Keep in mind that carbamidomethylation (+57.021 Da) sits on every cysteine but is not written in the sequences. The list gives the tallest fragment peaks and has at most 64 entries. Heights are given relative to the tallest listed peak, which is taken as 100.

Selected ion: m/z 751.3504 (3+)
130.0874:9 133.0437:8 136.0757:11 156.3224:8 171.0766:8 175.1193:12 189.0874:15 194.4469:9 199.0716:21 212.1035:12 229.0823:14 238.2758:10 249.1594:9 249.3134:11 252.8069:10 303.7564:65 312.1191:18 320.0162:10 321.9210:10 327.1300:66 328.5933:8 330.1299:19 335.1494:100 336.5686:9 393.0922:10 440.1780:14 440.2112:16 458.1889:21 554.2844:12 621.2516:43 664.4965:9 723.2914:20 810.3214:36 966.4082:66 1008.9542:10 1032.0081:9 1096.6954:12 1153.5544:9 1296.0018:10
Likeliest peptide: (+42.01)-ADTQYILPNDIGVSCLDCR (prob. 0.99)
Modified residues: acetylation on the N-terminus
Elemental formula: C94H150N26O34S2
Share of listed intensity explained: 62%
Protein's organism: Equus caballus
Measured neutral mass: 2251.029 Da
Assignments: 175.1193 = y1, 335.1494 = y2, 723.2914 = y5, 810.3214 = y6, 966.4082 = y8, 229.0823 = b2, 330.1299 = b3, 458.1889 = b4, 621.2516 = b5, 312.1191 = b3-H2O, 440.1780 = b4-H2O, 212.1035 = int PN, 327.1300 = int PND, 440.2112 = int LPND, 133.0437 = C(cam) immonium, 136.0757 = Y immonium

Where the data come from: The material is from Equus caballus. Label-free proteomics of horse cheek tooth dental pulp to characterise protein changes with ageing and dental disease. Teeth came from mature adult, old healthy and diseased (apical infection) horses, with old healthy teeth as age-matched controls for disease. Sample details: material: dental pulp of cheek tooth; extract: guanidine hydrochloride extract. Proteins were cut into peptides with trypsin. Spectra were acquired on Q Exactive HF.